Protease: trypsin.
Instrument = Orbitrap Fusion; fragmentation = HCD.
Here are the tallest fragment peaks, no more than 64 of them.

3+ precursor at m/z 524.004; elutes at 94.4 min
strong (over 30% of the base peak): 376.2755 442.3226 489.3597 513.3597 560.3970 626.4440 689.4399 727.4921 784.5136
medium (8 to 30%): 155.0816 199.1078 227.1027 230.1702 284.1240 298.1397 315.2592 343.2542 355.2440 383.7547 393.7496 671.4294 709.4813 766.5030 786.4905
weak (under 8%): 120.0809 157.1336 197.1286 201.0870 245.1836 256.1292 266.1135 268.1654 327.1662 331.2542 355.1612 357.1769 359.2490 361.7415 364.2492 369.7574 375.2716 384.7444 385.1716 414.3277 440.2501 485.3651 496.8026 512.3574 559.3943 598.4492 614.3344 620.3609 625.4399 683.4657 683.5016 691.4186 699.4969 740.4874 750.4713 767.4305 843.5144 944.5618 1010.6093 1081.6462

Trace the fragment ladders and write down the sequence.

The precursor sits at m/z 524.004 with charge 3+, so the neutral mass is 1568.990 Da.

y ladder, starting at 19.018 for water plus a proton, read from the C-terminus:
y1 376.2755: +357.2577 = K(+229.16)
y2 489.3597: +113.0842 = L/I
y3 560.3970: +71.0373 = A
y4 689.4399: +129.0429 = E
y5 786.4905: +97.0506 = P
y6 843.5144: +57.0239 = G
y7 944.5618: +101.0474 = T
The gap from the last y ion to the whole peptide (MH+) is 625.44, which corresponds to a stretch that the mass alone does not identify

Reading from the N-terminal end, the b series starts at a proton (1.007):
b1 343.2542: +342.2469 = L/I with the terminal +229.16
b2 442.3226: +99.0684 = V
b3 513.3597: +71.0371 = A
b4 626.4440: +113.0843 = L/I
b5 727.4921: +101.0481 = T
b6 784.5136: +57.0215 = G
b8 1010.6093: +226.0957 = a gap, perhaps E + P
b9 1081.6462: +71.0369 = A
Taking water and the last b ion from MH+ leaves 470.34 = a gap, perhaps K(+229.16) + L/I

It matches [TMT6plex]-IVALTGPEALK[TMT6plex], which is 1568.991 Da by calculation. Caveat: nothing in these steps tells L from I.

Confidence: near certain
Ions assigned: internal-GP at 155.0816; internal-PE-28 at 199.1078; internal-EA at 201.0870; internal-PE at 227.1027; intact tag at 230.1702; y2(2+) at 245.1836; internal-TGP at 256.1292; internal-GPE-18 at 266.1135; internal-GPE at 284.1240; internal-PEA at 298.1397; a1 at 315.2592; b1 at 343.2542; internal-GPEA at 355.1612; y1-17 at 359.2490; y1 at 376.2755; y5-18(2+) at 384.7444; internal-TGPE at 385.1716; y5(2+) at 393.7496; a2 at 414.3277; b2 at 442.3226; a3 at 485.3651; y2 at 489.3597; b3 at 513.3597; y3 at 560.3970; a4 at 598.4492; b4 at 626.4440; y4-18 at 671.4294; y4 at 689.4399; a5 at 699.4969; b5-18 at 709.4813; b5 at 727.4921; b6-18 at 766.5030; b6 at 784.5136; y5 at 786.4905; y6 at 843.5144; y7 at 944.5618; b8 at 1010.6093; b9 at 1081.6462